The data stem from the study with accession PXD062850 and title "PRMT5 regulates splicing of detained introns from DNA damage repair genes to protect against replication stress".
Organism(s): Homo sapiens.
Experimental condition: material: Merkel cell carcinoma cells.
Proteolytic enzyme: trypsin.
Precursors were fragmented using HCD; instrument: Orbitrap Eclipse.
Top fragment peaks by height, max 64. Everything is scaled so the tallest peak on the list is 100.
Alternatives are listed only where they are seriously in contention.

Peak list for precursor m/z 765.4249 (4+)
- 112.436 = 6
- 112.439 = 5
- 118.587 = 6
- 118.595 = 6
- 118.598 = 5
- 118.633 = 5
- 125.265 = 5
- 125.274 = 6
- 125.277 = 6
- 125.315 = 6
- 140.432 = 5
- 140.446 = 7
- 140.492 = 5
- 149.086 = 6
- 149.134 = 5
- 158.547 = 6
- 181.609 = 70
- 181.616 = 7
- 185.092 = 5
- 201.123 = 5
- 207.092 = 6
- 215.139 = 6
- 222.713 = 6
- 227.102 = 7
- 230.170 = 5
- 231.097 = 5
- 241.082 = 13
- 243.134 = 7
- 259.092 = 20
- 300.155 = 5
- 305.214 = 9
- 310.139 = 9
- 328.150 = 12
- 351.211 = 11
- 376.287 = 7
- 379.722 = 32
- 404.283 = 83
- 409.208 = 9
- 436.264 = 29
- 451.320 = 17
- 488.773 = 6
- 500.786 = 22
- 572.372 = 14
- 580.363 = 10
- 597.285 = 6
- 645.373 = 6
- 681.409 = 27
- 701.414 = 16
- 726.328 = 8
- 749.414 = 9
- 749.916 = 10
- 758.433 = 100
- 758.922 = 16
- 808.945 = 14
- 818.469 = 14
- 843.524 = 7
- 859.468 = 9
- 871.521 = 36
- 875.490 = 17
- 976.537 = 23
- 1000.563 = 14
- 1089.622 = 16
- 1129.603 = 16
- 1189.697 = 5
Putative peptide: [+304.2071]-VPAEGLEEVLTTPETVLTGHTEK[+304.2071]
Conf.: 99%
Modified residues: a TMTpro tag on the N-terminus and a TMTpro tag on K23 | Formula: C123[13C]14H226N28[15N]4O45 | Mass error: -0.8 ppm | Matched intensity: 64% | Source protein: Coronin-7 (CORO7, P57737) | Taxon: Homo sapiens
Peak assignments: 201.123 internal TV, 215.139 internal LT, 227.102 internal PE, 231.097 internal ET, 241.082 internal EE-H2O, 243.134 internal LE, 259.092 internal EE, 300.155 internal EGL, 305.214 cleaved tag, 310.139 internal TPE-H2O, 328.150 internal TPE, 376.287 a1+, 404.283 b1+, 451.320 y1+, 488.773 y6++, 572.372 b3+, 580.363 y2+, 597.285 internal PAEGLE, 645.373 y9++, 681.409 y3+, 701.414 b4+, 749.414 y11-H2O++, 749.916 y11-H2O++ iso1, 758.433 b5+, 808.945 y12++, 818.469 y4+, 843.524 a6+, 859.468 y13++, 871.521 b6+, 875.490 y5+, 976.537 y6+, 1000.563 b7+, 1089.622 y7+, 1129.603 b8+